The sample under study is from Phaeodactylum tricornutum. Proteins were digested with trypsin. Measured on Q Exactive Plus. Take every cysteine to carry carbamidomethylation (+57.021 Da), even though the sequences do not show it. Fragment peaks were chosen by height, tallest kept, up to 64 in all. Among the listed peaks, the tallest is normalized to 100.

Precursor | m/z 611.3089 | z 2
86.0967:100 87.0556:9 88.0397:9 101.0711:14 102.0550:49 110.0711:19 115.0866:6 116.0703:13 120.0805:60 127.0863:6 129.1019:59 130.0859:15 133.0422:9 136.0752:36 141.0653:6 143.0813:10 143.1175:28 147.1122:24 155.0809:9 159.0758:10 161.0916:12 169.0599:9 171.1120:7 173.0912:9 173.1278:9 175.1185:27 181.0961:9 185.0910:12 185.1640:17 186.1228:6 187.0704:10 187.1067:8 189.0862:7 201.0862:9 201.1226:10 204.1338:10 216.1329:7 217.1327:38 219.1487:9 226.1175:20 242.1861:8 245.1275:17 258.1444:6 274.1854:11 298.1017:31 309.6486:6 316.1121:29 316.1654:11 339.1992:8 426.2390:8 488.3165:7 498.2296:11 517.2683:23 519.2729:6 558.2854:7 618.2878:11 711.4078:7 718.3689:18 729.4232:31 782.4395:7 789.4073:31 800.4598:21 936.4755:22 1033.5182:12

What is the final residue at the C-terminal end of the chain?
Lysine, symbol K.

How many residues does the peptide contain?
The peptide is 12 residues long.

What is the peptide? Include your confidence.
STPFAAQTAAEK, almost certain

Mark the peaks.
immonium F = 120.0805; y1-H2O = 129.1019; immonium E = 102.0550; y8 = 789.4073; y1 = 147.1122; y10^2 = 517.2683; y9 = 936.4755; y7 = 718.3689; y1-NH3 = 130.0859; immonium Q = 101.0711; a2 = 161.0916; y10 = 1033.5182; internal PFA = 316.1654; b2 = 189.0862; a3 = 258.1444; y5 = 519.2729

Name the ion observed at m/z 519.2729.
m/z 519.2729 is labelled y5, which refers to the last 5 residues (TAAEK), charge 1+.

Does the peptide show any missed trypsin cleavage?
No site was missed.

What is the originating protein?
Small ribosomal subunit protein uS11c (rps11, A0T0J9), residues 59 to 70.